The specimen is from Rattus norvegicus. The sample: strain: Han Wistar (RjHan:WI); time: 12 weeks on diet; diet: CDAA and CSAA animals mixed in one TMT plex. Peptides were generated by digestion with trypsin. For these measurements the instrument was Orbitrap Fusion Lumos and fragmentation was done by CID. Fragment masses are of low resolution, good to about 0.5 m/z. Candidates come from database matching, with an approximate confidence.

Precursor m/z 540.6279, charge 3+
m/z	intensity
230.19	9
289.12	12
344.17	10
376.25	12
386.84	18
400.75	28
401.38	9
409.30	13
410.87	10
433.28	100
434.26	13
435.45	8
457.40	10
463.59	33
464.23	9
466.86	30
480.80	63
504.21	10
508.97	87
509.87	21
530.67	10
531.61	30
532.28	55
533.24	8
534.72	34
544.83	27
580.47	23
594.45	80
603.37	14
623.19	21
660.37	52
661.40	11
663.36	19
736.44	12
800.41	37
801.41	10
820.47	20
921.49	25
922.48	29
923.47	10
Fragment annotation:
344.17	b1
376.25	y1
400.75	b5++
410.87	y6++
433.28	y2
434.26	y2 M+1
480.80	b6++
508.97	b7++
532.28	y3
533.24	y3 M+1
534.72	p-H2O+++
544.83	b8++
594.45	b9++
603.37	y4
660.37	y5
661.40	y5 M+1
663.36	b4
800.41	b5
801.41	b5 M+1
820.47	y6
Proposed peptide: [TMT6plex]-NYVGHC[Carbamidomethyl]GAVGK[TMT6plex] - firm, 99%
Modifications: a TMT 6/10/11-plex tag on the N-terminus, carbamidomethylation on C6 and a TMT 6/10/11-plex tag on K11
Elemental formula: C65[13C]8H116N18[15N]2O19S
Calculated monoisotopic mass: 1618.8655 Da
Matched intensity: 67%
Backbone bonds with an ion: 8 of 10
Source protein: Long-chain fatty acid transport protein 5 (Slc27a5, Q9ES38)
Location: 443-453
Precursor neutral mass: 1618.862 Da
Termini: one end was not made by the enzyme
Residues the ladder does not order: Y2-G4